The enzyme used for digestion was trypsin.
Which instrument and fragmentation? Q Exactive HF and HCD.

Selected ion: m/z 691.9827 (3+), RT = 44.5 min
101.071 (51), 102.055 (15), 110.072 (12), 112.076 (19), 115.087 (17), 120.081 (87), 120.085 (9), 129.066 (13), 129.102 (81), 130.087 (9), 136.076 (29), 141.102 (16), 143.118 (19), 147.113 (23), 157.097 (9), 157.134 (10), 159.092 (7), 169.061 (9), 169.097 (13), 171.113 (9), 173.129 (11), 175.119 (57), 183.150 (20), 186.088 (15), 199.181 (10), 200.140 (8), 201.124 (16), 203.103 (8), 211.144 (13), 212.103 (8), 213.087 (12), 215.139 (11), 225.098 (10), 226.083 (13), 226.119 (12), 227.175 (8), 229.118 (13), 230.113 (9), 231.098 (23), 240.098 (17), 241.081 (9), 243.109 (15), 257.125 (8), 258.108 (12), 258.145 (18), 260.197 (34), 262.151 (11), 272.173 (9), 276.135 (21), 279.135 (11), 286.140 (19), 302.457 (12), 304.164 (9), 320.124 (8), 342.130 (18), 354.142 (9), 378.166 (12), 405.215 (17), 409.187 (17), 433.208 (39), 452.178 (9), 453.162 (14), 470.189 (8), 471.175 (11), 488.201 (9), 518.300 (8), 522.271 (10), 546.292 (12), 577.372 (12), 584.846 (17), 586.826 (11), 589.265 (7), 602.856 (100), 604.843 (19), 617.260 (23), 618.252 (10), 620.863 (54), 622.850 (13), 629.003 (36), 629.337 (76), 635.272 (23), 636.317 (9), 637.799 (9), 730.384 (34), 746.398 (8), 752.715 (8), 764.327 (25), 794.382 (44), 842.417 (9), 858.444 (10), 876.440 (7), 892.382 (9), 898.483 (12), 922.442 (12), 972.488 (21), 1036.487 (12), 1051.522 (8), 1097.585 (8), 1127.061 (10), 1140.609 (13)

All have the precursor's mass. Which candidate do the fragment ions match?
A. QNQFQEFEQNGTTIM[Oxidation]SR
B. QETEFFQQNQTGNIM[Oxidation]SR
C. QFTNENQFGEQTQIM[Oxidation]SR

B
Matched b and y ions by option: 5 for A, 11 for B and 5 for C.

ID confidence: 99%
Peak identities:
120.081: imm. F
629.337: y6-CH4SO+
175.119: y1+
101.071: a1+
794.382: y7+
730.384: y7-CH4SO+
764.327: b6-H2O+
635.272: b5+
617.260: b5-H2O+
972.488: y9-CH4SO+
342.130: b3-NH3+
409.187: y3+
240.098: b2-H2O+
102.055: imm. E
378.166: int TEF
1036.487: y9+
922.442: y8+
258.108: b2+
471.175: b4-NH3+
262.151: y2+
522.271: y4+
858.444: y8-CH4SO+
636.317: y5+
241.081: b2-NH3+
488.201: b4+
637.799: y11-H2O++
230.113: a2+
892.382: b7-H2O+
470.189: b4-H2O+